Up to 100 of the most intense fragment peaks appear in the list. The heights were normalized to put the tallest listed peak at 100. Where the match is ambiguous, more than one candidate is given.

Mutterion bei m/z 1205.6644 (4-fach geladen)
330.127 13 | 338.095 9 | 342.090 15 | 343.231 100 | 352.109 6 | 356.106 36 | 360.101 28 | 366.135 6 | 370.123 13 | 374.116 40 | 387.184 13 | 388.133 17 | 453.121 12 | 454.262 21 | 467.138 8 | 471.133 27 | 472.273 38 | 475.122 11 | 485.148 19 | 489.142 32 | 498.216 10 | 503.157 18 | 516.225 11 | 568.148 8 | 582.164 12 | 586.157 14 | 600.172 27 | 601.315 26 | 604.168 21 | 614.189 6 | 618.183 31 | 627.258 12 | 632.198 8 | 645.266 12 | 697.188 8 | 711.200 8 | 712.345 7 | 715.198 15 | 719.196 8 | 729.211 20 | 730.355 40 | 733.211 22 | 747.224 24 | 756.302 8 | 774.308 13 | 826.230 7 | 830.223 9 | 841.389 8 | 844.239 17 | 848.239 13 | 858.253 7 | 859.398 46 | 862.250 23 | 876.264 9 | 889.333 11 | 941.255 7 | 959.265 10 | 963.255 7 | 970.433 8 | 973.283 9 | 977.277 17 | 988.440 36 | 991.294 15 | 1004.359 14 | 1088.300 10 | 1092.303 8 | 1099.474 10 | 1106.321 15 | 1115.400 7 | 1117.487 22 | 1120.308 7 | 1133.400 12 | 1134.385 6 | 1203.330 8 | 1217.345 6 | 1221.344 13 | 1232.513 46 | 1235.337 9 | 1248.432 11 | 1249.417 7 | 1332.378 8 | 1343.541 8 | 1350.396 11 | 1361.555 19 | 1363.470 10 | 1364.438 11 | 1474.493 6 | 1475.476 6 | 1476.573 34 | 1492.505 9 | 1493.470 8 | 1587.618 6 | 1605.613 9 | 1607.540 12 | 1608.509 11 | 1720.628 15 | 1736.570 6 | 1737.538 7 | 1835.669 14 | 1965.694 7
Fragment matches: internal AEE at 330.127 | internal EDD-H2O at 342.090 | y3 at 343.231 | internal EED-H2O at 356.106 | internal EDD at 360.101 | internal EEE-H2O at 370.123 | internal EED at 374.116 | b4 at 387.184 | internal EEE at 388.133 | y4-H2O at 454.262 | y4 at 472.273 | internal EEDD at 489.142 | b5-H2O at 498.216 | internal EEED at 503.157 | b5 at 516.225 | y5 at 601.315 | b6-H2O at 627.258 | b6 at 645.266 | y6-H2O at 712.345 | y6 at 730.355 | b7-H2O at 756.302 | b7 at 774.308 | y7-H2O at 841.389 | y7 at 859.398 | b8 at 889.333 | y8-H2O at 970.433 | y8 at 988.440 | b9 at 1004.359 | y9-H2O at 1099.474 | b10-H2O at 1115.400 | y9 at 1117.487 | b10 at 1133.400 | y10 at 1232.513 | b11 at 1248.432 | y11-H2O at 1343.541 | y11 at 1361.555 | b12 at 1363.470 | b13-H2O at 1474.493 | y12 at 1476.573 | b13 at 1492.505 | y13-H2O at 1587.618 | y13 at 1605.613 | b14 at 1607.540 | y14 at 1720.628 | b15 at 1736.570 | y15 at 1835.669
ID: SVAEEEEDDEDDEDEEEDEDEEDEEDDEDEDEEEEEEPVK
P(correct): 99%
Modifications: none
Elemental formula: C185H263N41O110
Precursor mass error: +0.8 ppm
Share of listed intensity explained: 59%
Backbone bonds with an ion: 25 of 39
Source protein: Nucleolin (Ncl, P13383)
Protein's organism: Rattus norvegicus
Measured neutral mass: 4818.628 Da

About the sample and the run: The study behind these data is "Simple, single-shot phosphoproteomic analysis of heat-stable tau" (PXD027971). The study's record names Macaca mulatta and Rattus norvegicus. Proteolysis was carried out with trypsin. MS instrument: Q Exactive.